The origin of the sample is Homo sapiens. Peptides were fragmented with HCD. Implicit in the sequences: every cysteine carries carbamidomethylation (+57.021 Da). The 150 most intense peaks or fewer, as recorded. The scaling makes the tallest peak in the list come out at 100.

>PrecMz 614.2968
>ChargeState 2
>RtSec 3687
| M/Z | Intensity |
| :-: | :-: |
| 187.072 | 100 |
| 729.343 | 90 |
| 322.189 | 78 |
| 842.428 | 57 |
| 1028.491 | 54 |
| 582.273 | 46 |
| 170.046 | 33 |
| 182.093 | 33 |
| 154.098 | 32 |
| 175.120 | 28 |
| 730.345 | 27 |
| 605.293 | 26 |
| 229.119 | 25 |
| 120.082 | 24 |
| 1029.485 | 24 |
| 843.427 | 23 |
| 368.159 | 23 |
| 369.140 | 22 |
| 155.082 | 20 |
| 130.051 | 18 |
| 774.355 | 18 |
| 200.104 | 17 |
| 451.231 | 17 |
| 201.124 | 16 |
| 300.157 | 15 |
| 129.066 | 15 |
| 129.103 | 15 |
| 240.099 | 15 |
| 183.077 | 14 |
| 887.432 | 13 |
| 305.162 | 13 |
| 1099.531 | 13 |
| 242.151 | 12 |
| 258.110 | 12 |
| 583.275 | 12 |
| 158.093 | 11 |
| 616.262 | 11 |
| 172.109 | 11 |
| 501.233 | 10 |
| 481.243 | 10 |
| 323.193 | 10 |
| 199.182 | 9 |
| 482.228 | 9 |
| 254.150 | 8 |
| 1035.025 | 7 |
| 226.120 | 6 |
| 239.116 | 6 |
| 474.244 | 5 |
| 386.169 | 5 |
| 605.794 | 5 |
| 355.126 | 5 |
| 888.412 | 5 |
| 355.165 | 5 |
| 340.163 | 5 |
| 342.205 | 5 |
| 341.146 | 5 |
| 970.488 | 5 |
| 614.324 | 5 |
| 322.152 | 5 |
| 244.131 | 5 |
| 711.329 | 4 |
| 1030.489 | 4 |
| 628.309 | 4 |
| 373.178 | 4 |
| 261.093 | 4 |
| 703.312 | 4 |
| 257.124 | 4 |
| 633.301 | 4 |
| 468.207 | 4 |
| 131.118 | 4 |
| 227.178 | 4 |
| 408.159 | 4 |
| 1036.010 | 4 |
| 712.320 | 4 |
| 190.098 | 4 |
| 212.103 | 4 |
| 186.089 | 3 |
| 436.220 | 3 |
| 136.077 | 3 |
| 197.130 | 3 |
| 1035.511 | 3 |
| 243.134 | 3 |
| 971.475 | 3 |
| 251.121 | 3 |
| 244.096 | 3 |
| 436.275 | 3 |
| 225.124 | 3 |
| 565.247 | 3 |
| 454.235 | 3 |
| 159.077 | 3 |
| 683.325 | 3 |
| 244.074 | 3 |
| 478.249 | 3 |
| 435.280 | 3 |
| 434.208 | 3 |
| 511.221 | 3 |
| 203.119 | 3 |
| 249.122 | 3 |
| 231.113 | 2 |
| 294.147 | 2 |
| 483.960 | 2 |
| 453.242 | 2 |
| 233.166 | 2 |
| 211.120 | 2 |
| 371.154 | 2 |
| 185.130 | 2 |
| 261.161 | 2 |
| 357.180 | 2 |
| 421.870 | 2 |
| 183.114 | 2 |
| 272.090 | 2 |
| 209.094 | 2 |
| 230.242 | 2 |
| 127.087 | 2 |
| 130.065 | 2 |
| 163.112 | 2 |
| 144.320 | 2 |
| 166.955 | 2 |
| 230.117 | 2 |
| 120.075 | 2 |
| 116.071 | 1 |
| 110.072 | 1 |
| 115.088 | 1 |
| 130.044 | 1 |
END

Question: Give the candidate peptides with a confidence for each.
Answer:
#1 QAGELFMEFR	confident

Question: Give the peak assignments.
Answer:
120.082 immonium F
129.066 int(AG)
158.093 y1-17
159.077 int(GE-28)
172.109 a2
175.120 y1
182.093 b2-18
183.077 b2-17
187.072 int(GE)
200.104 b2
225.124 int(EL-18)
233.166 int(LF-28)
239.116 b3-18
240.099 b3-17
243.134 int(EL)
257.124 b3
258.110 int(AGE)
261.093 int(ME)
261.161 int(LF)
300.157 int(GEL)
305.162 y2-17
322.189 y2
323.193 y2 isotope
368.159 b4-18
369.140 b4-17
386.169 b4
408.159 int(FME)
434.208 y3-17
451.231 y3
481.243 b5-18
482.228 b5-17
565.247 y4-17
582.273 y4
583.275 y4 isotope
605.293 precursor-18^2+
605.794 precursor-18^2+ isotope
628.309 b6-18
711.329 y5-18
712.320 y5-17
729.343 y5
730.345 y5 isotope
842.428 y6
843.427 y6 isotope
971.475 y7
1028.491 y8
1099.531 y9

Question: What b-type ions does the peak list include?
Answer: b2, b3 and b4.

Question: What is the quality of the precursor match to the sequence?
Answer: Theory gives m/z 614.2950; the error is then +3.0 ppm.

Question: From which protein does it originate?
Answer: 7-alpha-hydroxycholest-4-en-3-one 12-alpha-hydroxylase (CYP8B1, Q9UNU6), residues 198 to 207.